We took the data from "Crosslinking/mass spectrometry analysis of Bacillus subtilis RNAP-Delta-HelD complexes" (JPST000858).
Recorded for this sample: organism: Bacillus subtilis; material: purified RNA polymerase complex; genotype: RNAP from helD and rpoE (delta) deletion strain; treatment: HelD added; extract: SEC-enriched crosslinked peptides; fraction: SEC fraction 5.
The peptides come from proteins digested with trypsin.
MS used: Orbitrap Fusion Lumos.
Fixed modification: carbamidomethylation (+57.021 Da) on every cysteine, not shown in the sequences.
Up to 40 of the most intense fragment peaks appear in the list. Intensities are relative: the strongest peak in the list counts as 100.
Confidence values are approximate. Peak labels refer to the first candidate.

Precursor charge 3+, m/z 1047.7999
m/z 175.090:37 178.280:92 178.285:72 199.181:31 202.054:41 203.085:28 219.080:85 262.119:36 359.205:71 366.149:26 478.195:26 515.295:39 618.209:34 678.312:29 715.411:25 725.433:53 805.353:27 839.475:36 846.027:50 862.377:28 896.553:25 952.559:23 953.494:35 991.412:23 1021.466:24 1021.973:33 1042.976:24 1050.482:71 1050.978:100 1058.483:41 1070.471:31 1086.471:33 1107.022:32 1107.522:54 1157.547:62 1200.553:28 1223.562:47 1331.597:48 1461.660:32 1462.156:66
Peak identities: 862.377 y7, 1086.471 y9, 1050.978 y18 2+, 1107.522 y19 2+, 1223.562 y21 2+, 1331.597 y23 2+, 1462.156 y25 2+, 219.080 b2, 366.149 b3, 478.195 int(FNTD)
Ranked matches:
1. AM(+15.99)FNTDMTIGDEMLQEVLSHHSDTQM(+15.99)K (prob. 85%)
Elemental formula: C129H205N35O48S4
Matched intensity: 30%
Precursor neutral mass: 3140.378 Da
Residues the ladder does not order: A1-M2, T5-D6, M7-T8, G10-L18, S19-H20, H21-K27